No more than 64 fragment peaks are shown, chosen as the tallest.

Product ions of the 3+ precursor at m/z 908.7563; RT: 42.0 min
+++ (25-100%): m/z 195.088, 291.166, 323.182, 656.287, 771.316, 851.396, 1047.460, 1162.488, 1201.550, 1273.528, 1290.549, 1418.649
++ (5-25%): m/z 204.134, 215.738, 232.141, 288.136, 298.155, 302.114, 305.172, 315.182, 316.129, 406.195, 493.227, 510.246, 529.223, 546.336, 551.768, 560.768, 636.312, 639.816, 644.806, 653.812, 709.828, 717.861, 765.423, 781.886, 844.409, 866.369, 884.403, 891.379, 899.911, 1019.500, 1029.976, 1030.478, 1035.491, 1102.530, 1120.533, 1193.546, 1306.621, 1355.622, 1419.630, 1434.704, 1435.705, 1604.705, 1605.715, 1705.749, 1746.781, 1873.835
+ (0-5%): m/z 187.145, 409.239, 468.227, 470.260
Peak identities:
y2 +GK: 204.134
y3 +S: 291.166
y4 +D: 406.195
y5 +S: 493.227
y6 +Y: 656.287
y7 +D: 771.316
y8 +I: 884.403
y9 +Y: 1047.460
y10 +D: 1162.488
y11 +Q: 1290.549
y12 +K: 1418.649
y12^2: 709.828
y13 +W: 1604.705
y14 +T: 1705.749
y16 +PA: 1873.835
y21^2: 1201.550
b2 +HG: 195.088
b3 +K: 323.182
b6 +PTD: 636.312
b8 +NT: 851.396
b10 +PA: 1019.500
b10^2: 510.246
b11 +T: 1120.533
b11^2: 560.768
b12 +W: 1306.621
b12^2: 653.812
b13 +K: 1434.704
b13^2: 717.861
b14^2 +Q: 781.886
y11-NH3: 1273.528
b3-H2O: 305.172
b11-H2O: 1102.530
b11-H2O^2: 551.768
b12-H2O^2: 644.806
int TW: 288.136
int WK: 315.182
int PTDNT: 529.223
b13 iso1: 1435.705
y13 iso1: 1605.715
Proposed sequence: HGKPTDNTPATWKQDYIDYSDSGK (confidence 99%)
Mods: none | Formula: C119H174N32O42 | Monoisotopic mass: 2723.2463 Da | Bond coverage: 17 of 23 | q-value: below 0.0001 | Protein match: H/ACA ribonucleoprotein complex subunit DKC1 (Dkc1, Q9ESX5) | Order not shown by the fragments: H1-G2, P4-D6, N7-T8, P9-A10, G23-K24

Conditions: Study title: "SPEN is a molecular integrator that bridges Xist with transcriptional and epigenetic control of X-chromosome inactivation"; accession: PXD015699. Species sampled: Mus musculus. Sample conditions: material: nuclear extract; extract: GFP-trap immunoprecipitate. Protease used: trypsin. The peptide ions were fragmented by HCD; the mass spectrometer was Q Exactive HF-X.